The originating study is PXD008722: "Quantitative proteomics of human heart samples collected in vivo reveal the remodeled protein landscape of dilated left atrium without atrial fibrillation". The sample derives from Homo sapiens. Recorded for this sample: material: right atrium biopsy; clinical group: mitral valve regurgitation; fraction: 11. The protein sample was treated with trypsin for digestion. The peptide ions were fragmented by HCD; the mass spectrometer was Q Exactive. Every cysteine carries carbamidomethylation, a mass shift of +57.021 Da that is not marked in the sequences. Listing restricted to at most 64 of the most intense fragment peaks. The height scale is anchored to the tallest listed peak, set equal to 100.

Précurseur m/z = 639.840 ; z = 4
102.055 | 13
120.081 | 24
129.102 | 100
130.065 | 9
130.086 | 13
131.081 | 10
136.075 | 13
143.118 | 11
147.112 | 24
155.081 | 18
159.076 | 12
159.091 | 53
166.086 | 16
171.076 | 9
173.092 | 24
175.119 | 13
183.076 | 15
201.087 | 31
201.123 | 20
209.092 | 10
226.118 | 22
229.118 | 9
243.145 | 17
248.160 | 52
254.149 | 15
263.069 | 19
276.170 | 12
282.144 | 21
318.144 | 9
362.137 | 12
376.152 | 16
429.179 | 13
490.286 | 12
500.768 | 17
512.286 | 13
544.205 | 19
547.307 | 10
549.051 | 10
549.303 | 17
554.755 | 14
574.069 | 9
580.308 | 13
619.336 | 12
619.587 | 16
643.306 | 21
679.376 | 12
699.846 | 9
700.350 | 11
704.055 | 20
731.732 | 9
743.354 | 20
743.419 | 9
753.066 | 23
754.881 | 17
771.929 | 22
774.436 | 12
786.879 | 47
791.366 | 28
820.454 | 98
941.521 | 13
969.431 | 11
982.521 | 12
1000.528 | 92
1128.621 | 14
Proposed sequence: EAVM[Oxidation]DINKPGPLFKPENGLLETK
Estimated probability: 99%
Alternative assignments: n/a
Modified residues: oxidation on M4
Elemental formula: C114H186N28O36S
Calculated mass: 2555.3305 Da
Share of listed intensity explained: 64%
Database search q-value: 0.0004
Organism: Homo sapiens
Precursor neutral mass: 2555.331 Da
Order not fixed by the main ion series: E1-A2, D5-I6, N7-K8, P11-F13, P15-E16, N17-L19, L20-E21
Fragment matches: 129.102 y1-H2O | 820.454 y15²⁺ | 1000.528 y9 | 248.160 y2 | 201.087 b2 | 147.112 y1 | 173.092 a2 | 120.081 imm F | 753.066 y20³⁺ | 771.929 y14²⁺ | 282.144 b3-H2O | 201.123 internal DI-CO | 704.055 y19³⁺ | 544.205 b5-H2O | 263.069 internal M[Oxidation]D | 155.081 internal PG | 500.768 y9²⁺ | 243.145 internal NK | 376.152 internal M[Oxidation]DI | 183.076 b2-H2O | 1128.621 y10 | 130.086 y1-NH3 | 941.521 y17²⁺ | 512.286 internal PGPLF | 429.179 b4-H2O | 102.055 a1 | 490.286 y4 | 774.436 y7 | 362.137 internal VM[Oxidation]D | 276.170 internal FK | 982.521 y9-H2O | 547.307 y15³⁺ | 743.419 y13²⁺ | 229.118 internal DI